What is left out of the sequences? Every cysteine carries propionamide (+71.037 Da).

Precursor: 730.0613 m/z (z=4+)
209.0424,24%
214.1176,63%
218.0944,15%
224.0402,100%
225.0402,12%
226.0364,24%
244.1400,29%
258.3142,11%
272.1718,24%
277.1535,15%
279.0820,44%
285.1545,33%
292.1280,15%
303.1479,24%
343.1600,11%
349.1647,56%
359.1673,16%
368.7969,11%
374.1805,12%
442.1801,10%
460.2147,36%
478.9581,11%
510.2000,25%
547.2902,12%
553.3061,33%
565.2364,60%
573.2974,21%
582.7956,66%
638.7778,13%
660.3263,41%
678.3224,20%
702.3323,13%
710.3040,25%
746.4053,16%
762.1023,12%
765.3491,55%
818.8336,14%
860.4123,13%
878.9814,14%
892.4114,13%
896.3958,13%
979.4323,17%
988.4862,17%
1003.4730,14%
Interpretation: NVACKN(+0.98)GQTNCYQSYSTM(+15.99)SITDCR
Conf.: medium
Alternatives: NVACKNGQTN(+0.98)CYQSYSTM(+15.99)SITDCR - very low
Protein match: Ribonuclease pancreatic (RNASE1, P61823); Organism: Bos taurus; Neutral mass: 2916.216 Da
Identified fragments, taking the likeliest candidate: b2 214.1176 | y4 565.2364 | y2 349.1647 | y6 765.3491 | b3 285.1545 | y5 678.3224 | b14-H2O²⁺ 818.8336 | b6 702.3323 | b11²⁺ 638.7778 | y6-H2O²⁺ 374.1805 | b4-NH3 442.1801

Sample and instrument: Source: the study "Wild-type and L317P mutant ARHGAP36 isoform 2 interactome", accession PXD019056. This one is from Mus musculus. Sample details: strain: NIH-3T3; material: fibroblast cells; treatment: retroviral transduction of ARHGAP36-LAP; time: 24 hours after transduction; medium: DMEM with 10% calf serum; extract: LAP tandem affinity purification (anti-GFP and S-protein beads), on-bead digest. Digest: trypsin.